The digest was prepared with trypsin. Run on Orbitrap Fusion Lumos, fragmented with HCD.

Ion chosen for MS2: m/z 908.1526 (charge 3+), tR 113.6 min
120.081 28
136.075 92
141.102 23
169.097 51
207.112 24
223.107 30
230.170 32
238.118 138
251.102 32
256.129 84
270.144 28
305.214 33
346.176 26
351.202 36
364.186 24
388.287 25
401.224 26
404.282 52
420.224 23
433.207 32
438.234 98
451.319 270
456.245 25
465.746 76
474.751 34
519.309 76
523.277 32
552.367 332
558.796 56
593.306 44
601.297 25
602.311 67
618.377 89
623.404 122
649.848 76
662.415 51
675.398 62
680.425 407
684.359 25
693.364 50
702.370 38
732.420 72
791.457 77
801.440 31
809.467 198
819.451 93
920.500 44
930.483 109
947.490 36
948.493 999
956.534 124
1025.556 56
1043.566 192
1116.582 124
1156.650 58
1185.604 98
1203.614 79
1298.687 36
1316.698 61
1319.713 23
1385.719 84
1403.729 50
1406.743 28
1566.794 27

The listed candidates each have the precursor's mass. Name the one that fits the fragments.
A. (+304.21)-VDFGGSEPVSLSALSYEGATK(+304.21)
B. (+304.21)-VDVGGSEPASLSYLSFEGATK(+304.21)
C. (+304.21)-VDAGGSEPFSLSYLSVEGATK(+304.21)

The answer is B.

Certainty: 99%
Ions assigned: {"120.081": "F immonium", "136.075": "Y immonium", "141.102": "int. PA-CO", "169.097": "int. PA", "223.107": "int. SY-CO", "238.118": "int. PAS-H2O", "251.102": "int. SY", "256.129": "int. PAS", "305.214": "intact tag", "346.176": "int. LSY-H2O", "364.186": "int. LSY", "404.282": "b1", "451.319": "y1", "456.245": "int. PASLS", "519.309": "b2", "552.367": "y2", "618.377": "b3", "623.404": "y3", "662.415": "y4-H2O", "675.398": "b4", "680.425": "y4", "732.420": "b5", "791.457": "y5-H2O", "801.440": "b6-H2O", "809.467": "y5", "819.451": "b6", "920.500": "a7", "930.483": "b7-H2O", "948.493": "b7", "956.534": "y6", "1025.556": "y7-H2O", "1043.566": "y7", "1116.582": "b9", "1156.650": "y8", "1185.604": "b10-H2O", "1203.614": "b10", "1298.687": "b11-H2O", "1316.698": "b11", "1319.713": "y9", "1385.719": "b12-H2O", "1403.729": "b12", "1406.743": "y10", "1566.794": "b13"}